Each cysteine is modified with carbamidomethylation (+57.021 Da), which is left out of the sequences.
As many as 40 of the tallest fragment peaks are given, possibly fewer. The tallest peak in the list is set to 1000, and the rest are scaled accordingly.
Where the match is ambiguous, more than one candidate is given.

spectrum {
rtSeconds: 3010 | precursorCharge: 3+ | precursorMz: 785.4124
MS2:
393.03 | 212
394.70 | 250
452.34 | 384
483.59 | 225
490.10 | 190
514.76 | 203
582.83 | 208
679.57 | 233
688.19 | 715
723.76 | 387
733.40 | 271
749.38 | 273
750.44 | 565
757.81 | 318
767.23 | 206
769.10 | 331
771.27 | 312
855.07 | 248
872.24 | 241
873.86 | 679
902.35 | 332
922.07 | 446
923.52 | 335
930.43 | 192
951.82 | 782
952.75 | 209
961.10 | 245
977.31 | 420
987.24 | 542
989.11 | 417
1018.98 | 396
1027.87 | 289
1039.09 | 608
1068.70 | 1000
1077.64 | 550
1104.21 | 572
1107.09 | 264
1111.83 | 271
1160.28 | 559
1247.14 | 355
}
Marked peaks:
  452.34 y_4+
  930.43 y_8+
  1160.28 y_10+
  1247.14 y_11+
  688.19 y_13++
  723.76 y_14++
  872.24 y_17++
  977.31 y_19++
  1027.87 y_20++
  1077.64 y_21++
  490.10 b_10++
  902.35 b_18++
  951.82 b_19++
  987.24 b_20++
  1104.21 b_22++
  1111.83 y_22-H2O++
  767.23 a_8+
Leading candidate: ISVTPIALIAGASDDTDYVAYAK, highly likely
Share of listed intensity explained: 46% | Backbone bonds with an ion: 13 of 22 | Protein match: UPF0210 protein C8U37_111108 (C8U37_111108, A0A2T5IJL5) | Neutral mass: 2353.215 Da | Order not fixed by the main ion series: I1-S2, P5-I6, A7-I9, G11-A12, T16-Y18, Y21-A22

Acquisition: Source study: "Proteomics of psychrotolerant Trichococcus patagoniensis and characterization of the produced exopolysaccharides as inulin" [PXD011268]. The analysed material came from Trichococcus patagoniensis. Digestion protease: trypsin. Setup: LTQ Orbitrap, CID. Fragment m/z values are accurate only to about 0.5.